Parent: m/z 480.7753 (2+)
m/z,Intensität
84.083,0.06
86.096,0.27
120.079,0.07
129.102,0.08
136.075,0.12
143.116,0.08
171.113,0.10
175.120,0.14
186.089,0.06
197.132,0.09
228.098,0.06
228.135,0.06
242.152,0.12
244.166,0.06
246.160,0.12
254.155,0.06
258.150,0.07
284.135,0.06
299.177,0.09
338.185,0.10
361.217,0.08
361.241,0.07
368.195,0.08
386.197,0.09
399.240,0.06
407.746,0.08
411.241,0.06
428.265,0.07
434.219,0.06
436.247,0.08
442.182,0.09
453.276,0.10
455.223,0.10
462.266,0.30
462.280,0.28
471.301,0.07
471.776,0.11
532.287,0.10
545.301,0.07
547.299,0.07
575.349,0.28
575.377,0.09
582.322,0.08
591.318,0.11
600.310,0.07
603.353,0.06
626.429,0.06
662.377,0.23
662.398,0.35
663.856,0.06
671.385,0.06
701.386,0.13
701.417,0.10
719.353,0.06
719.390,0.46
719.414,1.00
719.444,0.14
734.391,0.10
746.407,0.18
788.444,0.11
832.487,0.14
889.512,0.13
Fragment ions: 175.120 (y1), 361.217 (y3), 462.266 (y4), 575.349 (y5), 662.377 (y6), 719.414 (y7), 832.487 (y8), 889.512 (y9), 242.152 (b3), 299.177 (b4), 386.197 (b5), 701.386 (y7-18), 407.746 (y8-18(2+)), 436.247 (y9-18(2+)), 368.195 (b5-18), 582.322 (b7-18), 471.776 (parent-18(2+)), 143.116 (internal GL-28), 171.113 (internal GL), 228.135 (internal GLG), 86.096 (immonium L/I)
Possible sequences:
1) AGLGSITSVR (very high)
PTMs: none; Elemental formula: C40H73N13O14; Matched intensity: 46%; Bonds covered: 8 of 9; Taxon: Homo sapiens; Measured neutral mass: 959.536 Da

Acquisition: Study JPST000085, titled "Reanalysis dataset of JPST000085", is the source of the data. This sample is of Homo sapiens origin. Experimental condition: strain: 585A1 induced pluripotent stem cell line; material: cells. Protein cleavage by trypsin. Mass spectrometer: TripleTOF 5600.